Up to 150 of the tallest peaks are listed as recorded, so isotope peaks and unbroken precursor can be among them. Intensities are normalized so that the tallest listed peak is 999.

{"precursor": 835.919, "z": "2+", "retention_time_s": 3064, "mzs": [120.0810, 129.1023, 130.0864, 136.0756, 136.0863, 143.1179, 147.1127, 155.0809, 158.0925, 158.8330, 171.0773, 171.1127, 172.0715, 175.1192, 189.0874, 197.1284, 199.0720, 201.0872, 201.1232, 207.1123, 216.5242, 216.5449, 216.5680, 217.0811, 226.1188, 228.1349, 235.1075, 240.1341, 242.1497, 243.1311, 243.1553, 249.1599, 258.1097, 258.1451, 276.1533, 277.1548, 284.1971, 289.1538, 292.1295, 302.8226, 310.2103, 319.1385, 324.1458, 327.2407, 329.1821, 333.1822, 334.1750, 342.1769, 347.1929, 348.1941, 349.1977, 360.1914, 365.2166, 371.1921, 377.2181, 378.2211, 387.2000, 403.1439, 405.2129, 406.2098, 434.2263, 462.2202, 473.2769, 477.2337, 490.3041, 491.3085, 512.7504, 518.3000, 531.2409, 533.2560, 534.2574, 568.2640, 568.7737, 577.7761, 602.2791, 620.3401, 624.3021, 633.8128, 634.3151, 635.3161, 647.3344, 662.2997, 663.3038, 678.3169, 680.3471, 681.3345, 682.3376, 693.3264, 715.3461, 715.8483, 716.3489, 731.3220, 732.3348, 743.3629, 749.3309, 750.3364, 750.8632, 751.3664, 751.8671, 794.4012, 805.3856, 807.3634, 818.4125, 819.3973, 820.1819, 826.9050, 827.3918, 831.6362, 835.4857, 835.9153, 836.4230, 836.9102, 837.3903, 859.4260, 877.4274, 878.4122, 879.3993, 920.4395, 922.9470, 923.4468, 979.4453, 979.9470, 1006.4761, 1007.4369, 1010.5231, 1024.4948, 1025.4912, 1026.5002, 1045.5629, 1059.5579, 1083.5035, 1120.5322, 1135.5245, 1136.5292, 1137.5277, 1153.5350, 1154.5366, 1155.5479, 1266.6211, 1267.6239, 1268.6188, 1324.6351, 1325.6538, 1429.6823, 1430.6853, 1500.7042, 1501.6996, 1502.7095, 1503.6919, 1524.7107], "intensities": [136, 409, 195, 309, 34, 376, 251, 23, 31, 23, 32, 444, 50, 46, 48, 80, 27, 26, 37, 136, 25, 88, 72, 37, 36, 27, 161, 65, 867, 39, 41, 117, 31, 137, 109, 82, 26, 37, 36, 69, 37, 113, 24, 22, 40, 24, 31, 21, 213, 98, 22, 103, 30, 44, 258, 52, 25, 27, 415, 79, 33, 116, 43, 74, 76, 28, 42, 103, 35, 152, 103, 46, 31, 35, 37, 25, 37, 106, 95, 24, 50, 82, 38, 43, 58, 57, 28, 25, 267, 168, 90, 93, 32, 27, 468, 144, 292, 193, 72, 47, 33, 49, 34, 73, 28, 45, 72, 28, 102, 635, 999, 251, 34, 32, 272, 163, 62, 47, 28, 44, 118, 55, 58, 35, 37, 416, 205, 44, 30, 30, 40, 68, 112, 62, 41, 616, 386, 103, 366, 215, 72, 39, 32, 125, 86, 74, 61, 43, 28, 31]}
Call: GIAYIEFKSEADAEK
Assignment confidence: very high
Runners-up: n/a
Calculated monoisotopic mass: 1669.8199 Da
Share of listed intensity explained: 78%
Cleavages seen: 13 of 14
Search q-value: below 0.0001
Protein match: Nucleolin (Ncl, P09405)
Residues: 432-446
Organism: Mus musculus
Fragment ions: {"836.42": "p^2+ isotope", "242.15": "b3", "835.92": "p^2+", "1153.54": "y10", "749.33": "y7", "171.11": "b2", "1024.49": "y9", "405.21": "b4", "129.10": "y1-18", "1154.54": "y10 isotope", "143.12": "a2", "1266.62": "y11", "136.08": "immonium Y", "750.86": "y13^2+", "877.43": "y8", "715.35": "y12^2+", "377.22": "a4", "147.11": "y1", "1267.62": "y11 isotope", "347.19": "y3", "1025.49": "y9 isotope", "130.09": "y1-17", "751.37": "y13^2+ isotope", "715.85": "y12^2+ isotope", "235.11": "internal AY", "533.26": "y5", "750.34": "y7 isotope", "258.15": "y2-18", "207.11": "internal AY-28", "120.08": "immonium F", "1429.68": "y12", "249.16": "internal YI-28", "462.22": "y4", "1135.52": "y10-18", "276.15": "y2", "633.81": "y11^2+", "1155.55": "y10 2nd isotope", "518.30": "b5", "534.26": "y5 isotope", "348.19": "internal IAY", "634.32": "y11^2+ isotope", "731.32": "y7-18", "716.35": "y12^2+ 2nd isotope", "1430.69": "y12 isotope", "277.15": "internal YI", "662.30": "y6", "490.30": "a5", "477.23": "internal AYIE", "751.87": "y13^2+ 2nd isotope", "1268.62": "y11 2nd isotope", "1136.53": "y10-18 isotope", "1006.48": "y9-18", "378.22": "a4 isotope", "647.33": "b6", "189.09": "internal SE-28", "794.40": "b7", "568.26": "y10-18^2+", "826.91": "p-18^2+", "1026.50": "y9 2nd isotope", "512.75": "y9^2+", "1137.53": "y10-18 2nd isotope", "243.16": "b3 isotope", "329.18": "y3-18", "1324.64": "b12", "663.30": "y6 isotope", "217.08": "internal SE", "1524.71": "b14", "258.11": "internal ADA", "491.31": "a5 isotope", "199.07": "internal SE-18", "403.14": "internal SEAD", "201.09": "internal EA", "387.20": "b4-18", "349.20": "internal IAY isotope"}

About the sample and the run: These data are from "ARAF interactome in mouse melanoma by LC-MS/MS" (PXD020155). Source organism: Mus musculus. The study asks which proteins bind ARAF in NRAS-mutated mouse melanoma cells. Endogenous ARAF was immunoprecipitated from ARAF-only cells (BRAF and CRAF double knockout, 5 replicates) and from control cells with shRNA knockdown of ARAF (4 replicates). The immune complexes were compared by label-free quantitative LC-MS/MS. Sample details: strain: NRAS-mutated mouse melanoma cells; material: cultured melanoma cells; medium: HAM F-12 with 10% fetal bovine serum; extract: anti-ARAF immunoprecipitation, on-bead tryptic digest. Proteolysis was carried out with trypsin. Instrument = Q Exactive HF-X; fragmentation = HCD.